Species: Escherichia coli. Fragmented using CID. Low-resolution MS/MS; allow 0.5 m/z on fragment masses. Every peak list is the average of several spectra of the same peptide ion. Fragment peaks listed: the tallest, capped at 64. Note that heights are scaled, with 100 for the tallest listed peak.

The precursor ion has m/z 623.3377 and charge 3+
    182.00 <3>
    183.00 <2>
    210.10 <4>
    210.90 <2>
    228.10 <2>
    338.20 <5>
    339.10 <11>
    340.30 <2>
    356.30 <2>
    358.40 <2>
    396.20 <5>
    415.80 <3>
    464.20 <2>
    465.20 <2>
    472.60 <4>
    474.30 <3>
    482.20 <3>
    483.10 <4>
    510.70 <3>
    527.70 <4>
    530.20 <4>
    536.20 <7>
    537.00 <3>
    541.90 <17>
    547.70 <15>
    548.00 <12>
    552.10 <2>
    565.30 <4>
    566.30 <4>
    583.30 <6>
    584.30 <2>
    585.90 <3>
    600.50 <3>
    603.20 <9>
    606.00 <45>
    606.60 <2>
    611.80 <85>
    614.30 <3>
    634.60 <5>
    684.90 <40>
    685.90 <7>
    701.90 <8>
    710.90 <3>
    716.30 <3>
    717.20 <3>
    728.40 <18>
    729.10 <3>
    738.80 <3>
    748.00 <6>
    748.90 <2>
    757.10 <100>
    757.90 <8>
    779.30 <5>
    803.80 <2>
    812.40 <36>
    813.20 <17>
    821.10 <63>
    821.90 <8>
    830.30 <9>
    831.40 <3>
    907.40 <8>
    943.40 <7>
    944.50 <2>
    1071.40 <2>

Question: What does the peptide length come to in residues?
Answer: 17 residues in total.

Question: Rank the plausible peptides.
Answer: QVQGSTPVQLNLENGKR
P(correct): 0.99

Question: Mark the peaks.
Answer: y4 474.30; y5 603.20; y6 716.30; y7 830.30; y8 943.40; y9 1071.40; y9++ 536.20; y10++ 585.90; y12++ 684.90; y13++ 728.40; y14++ 757.10; y15++ 821.10; y15+++ 547.70; b2 228.10; b2-H2O 210.10; b3-NH3 339.10; b5-H2O 482.20; b5-NH3 483.10; b9-H2O 907.40; y15-H2O+++ or y15-NH3+++ 541.90; y7 isotope 831.40; y8 isotope 944.50

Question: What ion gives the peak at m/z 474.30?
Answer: Peak at m/z 474.30, assigned y4: the last 4 residues (NGKR), charge 1+.

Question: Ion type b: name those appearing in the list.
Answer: b2.

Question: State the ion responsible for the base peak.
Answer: The peak at m/z 757.10 comes from y14++, that is, the last 14 residues (GSTPVQLNLENGKR), charge 2+.